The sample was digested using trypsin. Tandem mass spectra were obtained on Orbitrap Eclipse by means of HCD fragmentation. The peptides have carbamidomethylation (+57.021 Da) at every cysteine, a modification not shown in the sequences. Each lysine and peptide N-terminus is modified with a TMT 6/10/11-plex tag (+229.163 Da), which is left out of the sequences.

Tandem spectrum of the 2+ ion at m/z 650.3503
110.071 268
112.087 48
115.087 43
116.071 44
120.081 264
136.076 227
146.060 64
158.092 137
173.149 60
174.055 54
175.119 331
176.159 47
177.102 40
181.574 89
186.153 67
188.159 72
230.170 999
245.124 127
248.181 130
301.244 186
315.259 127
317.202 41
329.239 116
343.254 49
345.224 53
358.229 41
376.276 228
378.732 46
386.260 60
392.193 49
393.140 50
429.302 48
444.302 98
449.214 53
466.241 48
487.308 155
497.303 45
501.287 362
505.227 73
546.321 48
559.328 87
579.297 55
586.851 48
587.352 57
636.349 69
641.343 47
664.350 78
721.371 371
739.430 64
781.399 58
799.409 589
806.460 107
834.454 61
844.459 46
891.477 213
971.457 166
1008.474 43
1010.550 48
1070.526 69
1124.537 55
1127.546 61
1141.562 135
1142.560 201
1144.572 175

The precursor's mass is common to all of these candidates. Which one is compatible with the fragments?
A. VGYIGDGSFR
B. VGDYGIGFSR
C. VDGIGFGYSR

B
Match counts for b and y ions: 7 for A, 12 for B and 5 for C.

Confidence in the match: confident
Annotation: 112.09 [imm(R-NH3)], 120.08 [imm(F)], 136.08 [imm(Y)], 158.09 [y_1-NH3], 175.12 [y_1], 230.17 [cleaved tag], 245.12 [y_2-NH3], 301.24 [a_1], 329.24 [b_1], 386.26 [b_2], 392.19 [y_3-NH3], 393.14 [internal GDYG], 449.21 [y_4-NH3], 466.24 [y_4], 501.29 [b_3], 636.35 [y_6], 641.34 [p-H2O^2], 664.35 [b_4], 721.37 [b_5], 781.40 [y_7-H2O], 799.41 [y_7], 806.46 [a_6], 834.45 [b_6], 891.48 [b_7], 971.46 [y_9]